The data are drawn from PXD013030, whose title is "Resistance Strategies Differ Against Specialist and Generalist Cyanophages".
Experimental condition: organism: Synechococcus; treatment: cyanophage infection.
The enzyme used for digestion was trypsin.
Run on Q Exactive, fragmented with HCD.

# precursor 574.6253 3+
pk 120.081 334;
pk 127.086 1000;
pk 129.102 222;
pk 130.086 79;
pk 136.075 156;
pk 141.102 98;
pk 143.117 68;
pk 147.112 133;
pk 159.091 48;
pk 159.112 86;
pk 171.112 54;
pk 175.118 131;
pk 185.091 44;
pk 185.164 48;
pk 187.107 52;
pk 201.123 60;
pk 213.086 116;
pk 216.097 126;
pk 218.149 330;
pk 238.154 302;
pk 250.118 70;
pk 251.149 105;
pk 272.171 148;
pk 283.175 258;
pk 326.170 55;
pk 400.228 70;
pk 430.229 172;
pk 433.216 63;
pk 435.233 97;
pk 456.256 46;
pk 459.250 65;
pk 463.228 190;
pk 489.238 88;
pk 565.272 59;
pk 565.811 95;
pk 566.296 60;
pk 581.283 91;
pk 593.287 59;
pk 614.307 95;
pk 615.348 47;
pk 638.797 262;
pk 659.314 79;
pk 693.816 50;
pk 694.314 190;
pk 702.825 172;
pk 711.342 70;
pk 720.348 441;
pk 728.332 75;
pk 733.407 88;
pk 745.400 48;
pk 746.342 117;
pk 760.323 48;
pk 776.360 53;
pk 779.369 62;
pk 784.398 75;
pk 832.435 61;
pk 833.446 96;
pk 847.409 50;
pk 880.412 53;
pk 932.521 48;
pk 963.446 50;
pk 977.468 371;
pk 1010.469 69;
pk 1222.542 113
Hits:
1) (cam)-PKPDIHPTWYPDAK: low, 60%
2) PK(cam)PDIHPTWYPDAK: very low, 25%
Neutral mass: 1720.854 Da
Assignments, taking the likeliest candidate: 127.086 [a1] | 129.102 [y1-H2O] | 130.086 [y1-NH3] | 136.075 [imm. Y] | 147.112 [y1] | 159.091 [imm. W] | 185.091 [int(PD-CO)] | 201.123 [y2-NH3] | 213.086 [int(PD)] | 218.149 [y2] | 251.149 [int(IH)] | 283.175 [b2] | 326.170 [int(PDI)] | 430.229 [y4] | 463.228 [int(PDIH)] | 489.238 [y8^2] | 593.287 [y5] | 614.307 [y10^2] | 711.342 [y12-H2O^2] | 720.348 [y12^2] | 745.400 [b6] | 760.323 [int(PTWYPD)] | 779.369 [y6] | 784.398 [y13^2] | 880.412 [y7] | 977.468 [y8]